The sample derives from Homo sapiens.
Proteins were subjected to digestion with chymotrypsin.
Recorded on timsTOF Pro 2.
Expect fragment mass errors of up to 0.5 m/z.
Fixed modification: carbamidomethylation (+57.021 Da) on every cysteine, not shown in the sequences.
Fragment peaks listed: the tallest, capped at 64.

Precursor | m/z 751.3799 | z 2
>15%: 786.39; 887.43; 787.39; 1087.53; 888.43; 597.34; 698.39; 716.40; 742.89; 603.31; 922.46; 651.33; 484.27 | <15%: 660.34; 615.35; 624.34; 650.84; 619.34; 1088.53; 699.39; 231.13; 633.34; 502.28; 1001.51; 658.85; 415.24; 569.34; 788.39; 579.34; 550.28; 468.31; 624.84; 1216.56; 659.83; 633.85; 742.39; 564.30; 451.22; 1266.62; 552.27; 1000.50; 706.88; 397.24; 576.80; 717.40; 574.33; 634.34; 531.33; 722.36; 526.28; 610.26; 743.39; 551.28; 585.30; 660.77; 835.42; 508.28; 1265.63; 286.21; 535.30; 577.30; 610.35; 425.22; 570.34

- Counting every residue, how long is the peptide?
  The peptide has 14 residues.

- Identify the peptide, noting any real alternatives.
  ALTESLTPDHTVAF
Confidence in the match: 0.99

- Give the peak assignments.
  y5 at 574.33 | y7 at 786.39 | y8 at 887.43 | y9 at 1000.50 | y10 at 1087.53 | y11 at 1216.56 | b3 at 286.21 | b4 at 415.24 | b5 at 502.28 | b6 at 615.35 | b7 at 716.40 | b12 at 1265.63 | b12^2 at 633.34 | y10-H2O^2 at 535.30 | y13-H2O^2 at 706.88 | b4-H2O at 397.24 | b5-H2O at 484.27 | b6-H2O at 597.34 | b7-H2O at 698.39 | p-H2O^2 at 742.39 | b7-H2O isotope at 699.39 | b7 isotope at 717.40 | y7 isotope at 787.39 | y8 isotope at 888.43 | y10 isotope at 1088.53

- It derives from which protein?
  Arpin (ARPIN, Q7Z6K5), residues 127 to 140.